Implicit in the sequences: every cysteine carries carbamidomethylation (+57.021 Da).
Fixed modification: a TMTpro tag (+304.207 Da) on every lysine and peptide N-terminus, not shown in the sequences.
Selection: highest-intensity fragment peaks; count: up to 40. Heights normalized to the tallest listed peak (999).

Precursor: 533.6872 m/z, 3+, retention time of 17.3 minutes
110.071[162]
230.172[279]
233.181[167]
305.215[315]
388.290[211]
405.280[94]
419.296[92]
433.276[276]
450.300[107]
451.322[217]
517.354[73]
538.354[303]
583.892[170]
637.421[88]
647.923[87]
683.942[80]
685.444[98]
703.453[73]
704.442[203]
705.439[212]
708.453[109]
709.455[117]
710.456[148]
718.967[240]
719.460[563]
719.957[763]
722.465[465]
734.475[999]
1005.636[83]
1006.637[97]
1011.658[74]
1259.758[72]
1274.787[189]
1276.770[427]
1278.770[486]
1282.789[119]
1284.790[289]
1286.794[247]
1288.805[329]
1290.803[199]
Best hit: GAKPSVK (0.95)
Modified residues: only the fixed ones | Calculated mass: 1598.0337 Da | Precursor mass error: +3.8 ppm | Intensity explained: 23% | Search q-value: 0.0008 | Source protein: Adenomatous polyposis coli protein (APC, P25054) | Precursor neutral mass: 1598.040 Da | Residues the ladder does not order: G1-A2, S5-V6
Peak labels: {"y1": 451.32, "y3": 637.42, "y4": 734.48, "y5^2": 583.89, "b2": 433.28, "a2": 405.28, "whole tag": 305.22}

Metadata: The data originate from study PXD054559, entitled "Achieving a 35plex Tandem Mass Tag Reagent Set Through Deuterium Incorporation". The sample comes from Homo sapiens. Recorded for this sample: material: cells. Protease used: trypsin. MS2 fragmentation method: HCD.